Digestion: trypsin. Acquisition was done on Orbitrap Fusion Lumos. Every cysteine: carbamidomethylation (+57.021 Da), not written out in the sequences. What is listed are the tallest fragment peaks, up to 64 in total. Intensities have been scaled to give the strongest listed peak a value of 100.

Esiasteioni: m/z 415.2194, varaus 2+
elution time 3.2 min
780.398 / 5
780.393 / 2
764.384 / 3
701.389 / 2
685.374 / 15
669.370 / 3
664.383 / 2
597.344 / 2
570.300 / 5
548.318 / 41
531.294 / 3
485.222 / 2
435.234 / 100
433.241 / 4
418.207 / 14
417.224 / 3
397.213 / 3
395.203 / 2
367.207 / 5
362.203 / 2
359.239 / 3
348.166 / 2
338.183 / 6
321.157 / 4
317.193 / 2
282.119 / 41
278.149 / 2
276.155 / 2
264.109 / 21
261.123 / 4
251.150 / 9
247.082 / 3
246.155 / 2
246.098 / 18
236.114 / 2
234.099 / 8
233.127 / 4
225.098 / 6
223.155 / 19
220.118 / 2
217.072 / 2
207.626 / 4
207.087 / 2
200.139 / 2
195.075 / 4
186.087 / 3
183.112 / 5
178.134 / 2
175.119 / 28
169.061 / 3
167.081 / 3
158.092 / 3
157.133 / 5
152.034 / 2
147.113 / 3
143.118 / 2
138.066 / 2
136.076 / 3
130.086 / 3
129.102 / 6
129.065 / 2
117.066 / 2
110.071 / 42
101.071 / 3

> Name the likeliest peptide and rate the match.
GSHIPYR [99%]

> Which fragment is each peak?
110.071 = H immonium | 117.066 = a2 | 136.076 = Y immonium | 158.092 = y1-NH3 | 175.119 = y1 | 207.087 = SH-H2O internal | 223.155 = HI-CO internal | 225.098 = SH internal | 233.127 = PY-CO internal | 251.150 = HI internal | 261.123 = PY internal | 264.109 = b3-H2O | 282.119 = b3 | 321.157 = y2-NH3 | 338.183 = y2 | 367.207 = a4 | 395.203 = b4 | 417.224 = y3-H2O | 418.207 = y3-NH3 | 435.234 = y3 | 531.294 = y4-NH3 | 548.318 = y4 | 685.374 = y5

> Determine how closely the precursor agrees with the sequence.
The m/z should be 415.2194 in theory, so the error is 0.0 ppm.

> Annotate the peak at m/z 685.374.
The ion y5 gives the peak at m/z 685.374; it corresponds to the last 5 residues (HIPYR), charge 1+.